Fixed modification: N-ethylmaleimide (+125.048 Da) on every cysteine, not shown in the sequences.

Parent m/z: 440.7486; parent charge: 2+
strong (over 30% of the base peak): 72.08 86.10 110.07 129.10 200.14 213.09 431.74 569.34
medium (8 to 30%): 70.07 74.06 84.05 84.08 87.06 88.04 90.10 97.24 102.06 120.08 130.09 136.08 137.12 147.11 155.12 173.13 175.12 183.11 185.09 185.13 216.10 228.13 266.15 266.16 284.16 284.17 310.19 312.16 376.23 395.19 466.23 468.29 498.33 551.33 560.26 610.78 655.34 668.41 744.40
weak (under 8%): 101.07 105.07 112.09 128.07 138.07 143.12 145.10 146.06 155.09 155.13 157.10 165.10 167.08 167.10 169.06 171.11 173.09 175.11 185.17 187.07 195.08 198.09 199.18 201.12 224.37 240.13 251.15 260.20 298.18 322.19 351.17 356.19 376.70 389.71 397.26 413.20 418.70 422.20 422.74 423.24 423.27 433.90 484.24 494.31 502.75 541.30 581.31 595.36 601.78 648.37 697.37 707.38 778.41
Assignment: (+26.02)-EGVTAIHK, 60% or other, 40%
Observed mass: 879.483 Da
Peak labels: y_1 = 147.11, y_2 = 284.17, y_3 = 397.26, y_4 = 468.29, y_5 = 569.34, y_6 = 668.41, b_2 = 213.09, b_3 = 312.16, b_4 = 413.20, b_5 = 484.24, y_1-18 = 129.10, y_1-17 = 130.09, y_2-18 = 266.16, y_5-18 = 551.33, b_2-18 = 195.08, b_4-18 = 395.19, b_5-18 = 466.23, a_1 = 128.07, a_2 = 185.09, a_3 = 284.16, parent-18^2+ = 431.74, internal TA-28 = 145.10, internal GV = 157.10, internal TA = 173.09, internal VT-28 = 173.13, internal VT-18 = 183.11, internal AI = 185.13, internal VT = 201.12, internal IH = 251.15, internal AIH = 322.19, immonium V = 72.08, immonium T = 74.06, immonium E-18 = 84.05, immonium K-17 = 84.08, immonium L/I = 86.10, immonium E = 102.06, immonium H = 110.07

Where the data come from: Sample species: Drosophila melanogaster. Conditions of this sample: strain: S2R+; material: cells; silac mix: Hakai knockdown (heavy) vs lacZ control knockdown (light), forward. The proteins had been digested by trypsin. Instrument used: Q Exactive Plus. Fragmentation used: HCD.